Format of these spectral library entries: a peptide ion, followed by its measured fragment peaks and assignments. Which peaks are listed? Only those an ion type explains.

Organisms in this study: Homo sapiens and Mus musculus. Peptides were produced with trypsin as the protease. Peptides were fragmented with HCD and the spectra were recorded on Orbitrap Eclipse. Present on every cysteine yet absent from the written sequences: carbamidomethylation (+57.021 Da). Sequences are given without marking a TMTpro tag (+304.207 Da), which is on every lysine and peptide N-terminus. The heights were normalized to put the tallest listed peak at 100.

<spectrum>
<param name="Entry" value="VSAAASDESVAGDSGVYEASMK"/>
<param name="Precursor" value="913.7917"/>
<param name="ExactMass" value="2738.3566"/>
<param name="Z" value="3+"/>
<mzs>136.075 185.055 203.066 245.077 260.087 265.118 293.113 305.214 314.098 332.109 376.288 404.283 451.320 491.315 534.357 562.352 582.361 605.394 633.389 669.392 704.426 740.430 791.458 851.463 869.471 906.485 1032.536 1035.527 1104.549 1122.560 1203.616 1221.627 1292.662</mzs>
<intensities>23 7 11 10 8 7 15 15 20 10 10 38 68 17 8 50 28 8 100 37 77 35 35 6 12 46 24 27 54 28 12 10 7</intensities>
<assignment>"imm(Y)" "int(SD-H2O)" "int(SD)" "int(DE)" "int(GDS)" "int(YE-CO)" "int(YE)" "whole tag" "int(SDE-H2O)" "int(SDE)" "a1" "b1" "y1" "b2" "a3" "b3" "y2" "a4" "b4" "y3" "b5" "y4" "b6" "y5-H2O" "y5" "b7" "y6" "b8" "b9-H2O" "b9" "b10-H2O" "b10" "b11"</assignment>
</spectrum>
Match confidence: 0.99